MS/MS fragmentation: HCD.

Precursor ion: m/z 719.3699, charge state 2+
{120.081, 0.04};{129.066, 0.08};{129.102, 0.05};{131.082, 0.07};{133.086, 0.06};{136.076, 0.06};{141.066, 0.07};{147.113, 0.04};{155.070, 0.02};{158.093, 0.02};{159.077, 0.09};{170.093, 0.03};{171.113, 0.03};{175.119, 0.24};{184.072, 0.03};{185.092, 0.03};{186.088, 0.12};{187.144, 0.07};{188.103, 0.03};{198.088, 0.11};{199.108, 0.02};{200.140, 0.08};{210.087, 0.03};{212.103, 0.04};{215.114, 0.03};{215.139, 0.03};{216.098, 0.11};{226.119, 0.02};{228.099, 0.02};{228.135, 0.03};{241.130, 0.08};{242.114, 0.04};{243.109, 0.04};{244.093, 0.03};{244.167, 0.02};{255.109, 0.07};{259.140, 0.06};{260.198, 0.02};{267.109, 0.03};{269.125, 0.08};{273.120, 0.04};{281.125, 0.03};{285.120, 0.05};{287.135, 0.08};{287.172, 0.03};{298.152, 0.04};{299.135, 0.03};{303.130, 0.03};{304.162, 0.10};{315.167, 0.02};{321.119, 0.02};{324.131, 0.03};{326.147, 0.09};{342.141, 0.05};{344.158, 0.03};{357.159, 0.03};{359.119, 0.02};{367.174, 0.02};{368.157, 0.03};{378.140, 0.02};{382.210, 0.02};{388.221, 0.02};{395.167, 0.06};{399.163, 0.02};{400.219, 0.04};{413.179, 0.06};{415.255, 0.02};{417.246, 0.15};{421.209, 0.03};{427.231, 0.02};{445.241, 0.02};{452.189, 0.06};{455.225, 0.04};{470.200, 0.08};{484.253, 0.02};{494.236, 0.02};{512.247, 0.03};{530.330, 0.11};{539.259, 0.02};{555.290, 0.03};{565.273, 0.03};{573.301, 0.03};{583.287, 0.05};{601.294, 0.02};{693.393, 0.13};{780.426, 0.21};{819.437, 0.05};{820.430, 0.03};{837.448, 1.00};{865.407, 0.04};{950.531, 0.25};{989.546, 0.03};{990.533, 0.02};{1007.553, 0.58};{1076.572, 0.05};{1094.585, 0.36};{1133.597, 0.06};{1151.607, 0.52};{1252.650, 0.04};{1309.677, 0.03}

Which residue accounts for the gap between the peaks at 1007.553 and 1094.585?
The residue mass of serine (S) is 87.032, which matches the gap of 87.032.

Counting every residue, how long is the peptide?
15 residues in total.

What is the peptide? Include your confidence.
AGGTGSGLGSYLLER (very high, 99%)

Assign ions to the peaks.
129.066 is b2 | 131.082 is internal GT-CO | 136.076 is imm. Y | 141.066 is internal GT-H2O | 158.093 is a3 | 159.077 is internal GT | 171.113 is internal GL | 175.119 is y1 | 186.088 is b3 | 198.088 is internal GGT-H2O | 216.098 is internal GGT | 228.135 is internal GLG | 259.140 is a4 | 269.125 is b4-H2O | 273.120 is internal GGTG | 287.135 is b4 | 303.130 is internal GTGS | 304.162 is y2 | 315.167 is internal GSGL | 326.147 is b5-H2O | 344.158 is b5 | 400.219 is y3-NH3 | 413.179 is b6-H2O | 417.246 is y3 | 421.209 is internal LGSY | 470.200 is b7-H2O | 530.330 is y4 | 573.301 is a8 | 583.287 is b8-H2O | 601.294 is b8 | 693.393 is y5 | 780.426 is y6 | 819.437 is y7-H2O | 837.448 is y7 | 950.531 is y8 | 989.546 is y9-H2O | 990.533 is y9-NH3 | 1007.553 is y9 | 1076.572 is y10-H2O | 1094.585 is y10 | 1133.597 is y11-H2O | 1151.607 is y11 | 1252.650 is y12 | 1309.677 is y13

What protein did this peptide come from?
Tubulin gamma-2 chain (TUBG2, Q9NRH3), residues 142 to 156 (shared; other genes: 1).

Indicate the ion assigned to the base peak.
Peak at m/z 837.448, assigned y7: the last 7 residues (GSYLLER), charge 1+.

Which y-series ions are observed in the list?
y1, y2, y3, y4, y5, y6, y7, y8, y9, y10, y11, y12 and y13.